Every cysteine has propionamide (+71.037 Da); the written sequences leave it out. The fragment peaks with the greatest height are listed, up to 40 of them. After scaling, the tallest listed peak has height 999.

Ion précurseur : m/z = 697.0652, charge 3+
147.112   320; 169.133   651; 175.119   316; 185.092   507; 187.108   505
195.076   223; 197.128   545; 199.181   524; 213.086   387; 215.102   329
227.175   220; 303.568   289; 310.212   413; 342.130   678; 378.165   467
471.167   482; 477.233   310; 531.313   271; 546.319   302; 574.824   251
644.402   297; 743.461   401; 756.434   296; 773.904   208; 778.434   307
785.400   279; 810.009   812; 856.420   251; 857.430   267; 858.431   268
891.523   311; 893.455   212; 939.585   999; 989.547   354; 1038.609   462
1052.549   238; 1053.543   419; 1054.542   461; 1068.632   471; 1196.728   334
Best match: DPEEPVLLKEPVVLALAEK
Estimated confidence: confident
Molecular formula: C96H161N21O30 | Calculated mass: 2088.1718 Da | Explained intensity: 56% | Bonds covered: 10 of 18 | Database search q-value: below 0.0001 | Species: Bos taurus | Neutral mass: 2088.174 Da | Order taken from the database: D1-P2, P5-L8, P11-V12, A15-E18
Interpreted peaks: {"y1 +K": 147.11, "y5": 531.31, "y6 +L": 644.40, "y7 +V": 743.46, "y9 +PV": 939.59, "y10 +E": 1068.63, "y11 +K": 1196.73, "y15++": 810.01, "b2 +DP": 213.09, "b3 +E": 342.13, "b4 +E": 471.17, "b8": 893.46, "b2-H2O": 195.08, "a2": 185.09, "int(PV-CO)": 169.13, "int(PV)": 197.13, "int(LL-CO)": 199.18, "int(LL)": 227.18, "int(PVL)": 310.21}
Another precursor seems to contribute: DVYVVTDQIPVFVTM[+15.9949]SQK, charge 3, m/z 695.69; its peaks: b2 215.10, b3 378.17, b4 477.23, y7 856.42, y9 1052.55

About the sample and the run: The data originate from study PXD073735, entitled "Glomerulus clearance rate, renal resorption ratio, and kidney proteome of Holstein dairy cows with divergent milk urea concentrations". The sample was obtained from Bos taurus. Recorded for this sample: strain: German Holstein; material: kidney cortex and medulla; medium: total mixed ration, 15% crude protein. Digestion of the proteins employed trypsin. Source instrument: Q Exactive HF.